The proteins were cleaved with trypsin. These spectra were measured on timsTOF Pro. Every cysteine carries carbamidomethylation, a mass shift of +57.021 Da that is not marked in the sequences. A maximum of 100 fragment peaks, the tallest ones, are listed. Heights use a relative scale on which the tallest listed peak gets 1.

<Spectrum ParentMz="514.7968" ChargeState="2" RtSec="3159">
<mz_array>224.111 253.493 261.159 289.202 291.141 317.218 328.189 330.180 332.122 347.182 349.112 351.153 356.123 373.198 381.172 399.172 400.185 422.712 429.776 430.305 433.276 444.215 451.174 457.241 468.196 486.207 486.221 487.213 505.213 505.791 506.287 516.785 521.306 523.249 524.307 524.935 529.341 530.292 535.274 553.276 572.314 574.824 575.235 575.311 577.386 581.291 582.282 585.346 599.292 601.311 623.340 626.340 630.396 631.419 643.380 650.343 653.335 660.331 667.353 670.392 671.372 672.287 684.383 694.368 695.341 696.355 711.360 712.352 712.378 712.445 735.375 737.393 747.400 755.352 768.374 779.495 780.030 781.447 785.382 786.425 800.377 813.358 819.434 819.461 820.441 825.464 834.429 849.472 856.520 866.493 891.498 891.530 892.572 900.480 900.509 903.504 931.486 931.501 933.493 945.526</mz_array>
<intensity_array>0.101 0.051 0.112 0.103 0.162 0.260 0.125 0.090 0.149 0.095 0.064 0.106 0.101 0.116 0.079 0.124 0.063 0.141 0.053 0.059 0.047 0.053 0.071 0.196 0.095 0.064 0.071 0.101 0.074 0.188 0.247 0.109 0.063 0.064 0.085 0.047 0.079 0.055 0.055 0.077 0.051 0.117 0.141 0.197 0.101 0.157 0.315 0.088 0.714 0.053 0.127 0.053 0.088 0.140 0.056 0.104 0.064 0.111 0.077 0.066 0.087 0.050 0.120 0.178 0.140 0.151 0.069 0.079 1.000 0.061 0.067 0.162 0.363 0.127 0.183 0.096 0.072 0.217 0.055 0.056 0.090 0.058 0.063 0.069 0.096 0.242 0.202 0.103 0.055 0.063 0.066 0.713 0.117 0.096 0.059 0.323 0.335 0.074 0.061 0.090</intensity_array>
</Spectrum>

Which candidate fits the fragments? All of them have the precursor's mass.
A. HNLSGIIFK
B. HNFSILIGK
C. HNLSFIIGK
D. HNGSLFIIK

The answer is B. The b and y ions that match come to 1 for A, 8 for B, 6 for C and 2 for D.

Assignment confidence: 0.98
Fragment assignments: 712.378 b6, 599.292 b5, 891.530 y8, 317.218 y3, 506.287 precursor-NH3^2, 825.464 b7, 505.791 precursor-H2O^2, 694.368 b6-H2O, 291.141 b5-H2O^2, 581.291 b5-H2O, 695.341 b6-NH3, 399.172 b3, 684.383 a6, 224.111 a2, 468.196 b4-H2O, 381.172 b3-H2O, 486.207 b4, 430.305 y4